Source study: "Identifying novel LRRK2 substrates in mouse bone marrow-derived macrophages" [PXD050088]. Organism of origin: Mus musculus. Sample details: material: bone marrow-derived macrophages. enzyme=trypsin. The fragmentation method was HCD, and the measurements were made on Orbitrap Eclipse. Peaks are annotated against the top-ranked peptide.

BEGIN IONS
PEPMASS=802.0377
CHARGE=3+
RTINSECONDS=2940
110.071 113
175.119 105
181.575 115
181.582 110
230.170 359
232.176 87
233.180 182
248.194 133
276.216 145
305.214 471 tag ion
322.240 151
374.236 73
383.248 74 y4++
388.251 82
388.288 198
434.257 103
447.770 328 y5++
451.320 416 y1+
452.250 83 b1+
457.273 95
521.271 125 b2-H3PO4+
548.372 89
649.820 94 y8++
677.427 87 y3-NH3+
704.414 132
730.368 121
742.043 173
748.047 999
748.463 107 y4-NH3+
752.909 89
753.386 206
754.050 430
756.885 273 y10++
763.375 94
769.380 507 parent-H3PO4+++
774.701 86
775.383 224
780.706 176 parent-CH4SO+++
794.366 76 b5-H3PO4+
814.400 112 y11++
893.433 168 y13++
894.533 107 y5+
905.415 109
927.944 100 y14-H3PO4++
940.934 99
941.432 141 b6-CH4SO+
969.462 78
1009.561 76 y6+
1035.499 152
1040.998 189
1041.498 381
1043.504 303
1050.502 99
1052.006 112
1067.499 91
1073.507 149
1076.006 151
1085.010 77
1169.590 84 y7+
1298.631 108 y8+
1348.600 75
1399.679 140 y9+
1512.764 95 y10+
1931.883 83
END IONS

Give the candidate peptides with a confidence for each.
(tmtpro)-M(ox)S(ph)GTDLTEC(cam)DEASRK(tmtpro) - fairly high, 95%

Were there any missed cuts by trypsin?
1; cleavage was missed after R14.